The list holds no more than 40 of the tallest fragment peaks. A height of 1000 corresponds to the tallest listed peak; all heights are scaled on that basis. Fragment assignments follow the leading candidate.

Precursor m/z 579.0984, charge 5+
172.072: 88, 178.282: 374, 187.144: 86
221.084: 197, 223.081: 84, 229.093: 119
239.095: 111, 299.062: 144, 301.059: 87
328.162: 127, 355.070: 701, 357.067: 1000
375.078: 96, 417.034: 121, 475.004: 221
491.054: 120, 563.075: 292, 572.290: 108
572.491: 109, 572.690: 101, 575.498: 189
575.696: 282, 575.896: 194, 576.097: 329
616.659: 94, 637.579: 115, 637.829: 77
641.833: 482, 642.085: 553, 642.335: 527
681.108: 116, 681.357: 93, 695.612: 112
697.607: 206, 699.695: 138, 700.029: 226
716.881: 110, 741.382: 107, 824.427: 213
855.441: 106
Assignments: y13++ (716.881); y15++ +NT (824.427); y17+++ +SL (616.659); y23+++ (855.441); b2 +NG (172.072); b3 +G (229.093); b4 +V (328.162); parent-H2O^5 (575.498); parent-NH3^5 (575.696); parent-NH3^5 isotope (575.896); parent-NH3^5 2nd isotope (576.097)
Putative IDs:
1. NGGVSQKPFESLNTGLHVHDKDADVVK | 60%
2. another sequence or form | 40%

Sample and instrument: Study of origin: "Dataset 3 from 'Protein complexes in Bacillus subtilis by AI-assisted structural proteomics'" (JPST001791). Sample from Bacillus subtilis subsp. subtilis str. 168. Conditions of this sample: strain: 168; material: cells, soluble proteome; treatment: in-cell crosslinking with DSSO; extract: crosslinked peptides enriched by cation exchange and size exclusion chromatography. The protein sample was treated with trypsin for digestion. Run on Orbitrap Fusion Lumos.